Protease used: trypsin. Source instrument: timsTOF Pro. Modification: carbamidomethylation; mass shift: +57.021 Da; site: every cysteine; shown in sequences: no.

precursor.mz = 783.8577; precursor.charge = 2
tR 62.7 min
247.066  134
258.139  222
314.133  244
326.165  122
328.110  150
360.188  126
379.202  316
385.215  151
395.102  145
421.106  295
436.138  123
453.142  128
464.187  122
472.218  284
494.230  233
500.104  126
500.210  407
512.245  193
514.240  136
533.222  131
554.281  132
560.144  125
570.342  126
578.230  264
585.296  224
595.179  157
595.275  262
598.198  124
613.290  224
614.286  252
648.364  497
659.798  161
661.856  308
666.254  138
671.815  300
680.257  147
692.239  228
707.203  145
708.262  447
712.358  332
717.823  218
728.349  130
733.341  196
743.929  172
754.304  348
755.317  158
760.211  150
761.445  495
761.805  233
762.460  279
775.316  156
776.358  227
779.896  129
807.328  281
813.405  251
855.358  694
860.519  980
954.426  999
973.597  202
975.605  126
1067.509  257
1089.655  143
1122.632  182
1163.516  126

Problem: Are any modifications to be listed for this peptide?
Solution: Yes, as follows: deamidation on N10.

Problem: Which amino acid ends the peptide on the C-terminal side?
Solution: Arginine, written R.

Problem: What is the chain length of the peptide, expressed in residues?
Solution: A total of 13 residues.

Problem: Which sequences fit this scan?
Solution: TPDWLVTMEN(+0.98)GFR [0.98]

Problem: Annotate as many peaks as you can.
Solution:
m/z 314.133: b3
m/z 379.202: y3
m/z 494.230: y4
m/z 500.210: b4
m/z 512.245: int(PDWL)
m/z 585.296: a5
m/z 595.275: b5-H2O
m/z 613.290: b5
m/z 712.358: b6
m/z 733.341: y12(2+)
m/z 754.304: y6
m/z 813.405: b7
m/z 855.358: y7
m/z 954.426: y8
m/z 1067.509: y9

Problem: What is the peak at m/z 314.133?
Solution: The ion at m/z 314.133 is b3, corresponding to the first 3 residues (TPD), charge 1+.

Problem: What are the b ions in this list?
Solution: b3, b4, b5, b6 and b7.